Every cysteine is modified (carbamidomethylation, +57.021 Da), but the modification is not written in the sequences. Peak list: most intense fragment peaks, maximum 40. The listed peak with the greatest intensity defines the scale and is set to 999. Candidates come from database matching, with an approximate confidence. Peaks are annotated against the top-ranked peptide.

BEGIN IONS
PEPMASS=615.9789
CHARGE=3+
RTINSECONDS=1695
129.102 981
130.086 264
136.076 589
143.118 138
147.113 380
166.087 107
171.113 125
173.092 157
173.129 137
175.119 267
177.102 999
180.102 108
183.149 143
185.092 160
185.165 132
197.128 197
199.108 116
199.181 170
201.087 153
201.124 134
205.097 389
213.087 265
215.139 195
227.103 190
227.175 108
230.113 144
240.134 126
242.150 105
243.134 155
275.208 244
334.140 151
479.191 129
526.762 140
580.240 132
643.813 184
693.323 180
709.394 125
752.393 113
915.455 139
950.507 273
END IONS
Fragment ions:
147.113  y1 +K
275.208  y2 +K
752.393  y6
915.455  y7 +Y
526.762  y8++ +H
643.813  y10++ +YA
205.097  b2 +GF
334.140  b3 +E
129.102  y1-H2O
130.086  y1-NH3
177.102  a2
199.181  int LL-CO
215.139  int EL-CO
227.175  int LL
243.134  int EL
136.076  Imm-Y
Sequences that fit:
* GFELLYAHYYGQEKK [99%]
Formula: C88H124N20O24 | Precursor mass error: +2.8 ppm | Intensity explained: 58% | Cleavages seen: 8 of 14 | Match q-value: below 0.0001 | Taxon: Aliivibrio salmonicida | Observed mass: 1844.915 Da | Residues the ladder does not order: G1-F2, Y6-A7, Y10-E13

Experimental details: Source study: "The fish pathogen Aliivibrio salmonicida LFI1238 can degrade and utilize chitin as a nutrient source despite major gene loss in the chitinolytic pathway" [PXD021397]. The sample was obtained from Aliivibrio salmonicida LFI1238. Digestion: trypsin. Fragment spectra were generated by HCD and measured on Q Exactive.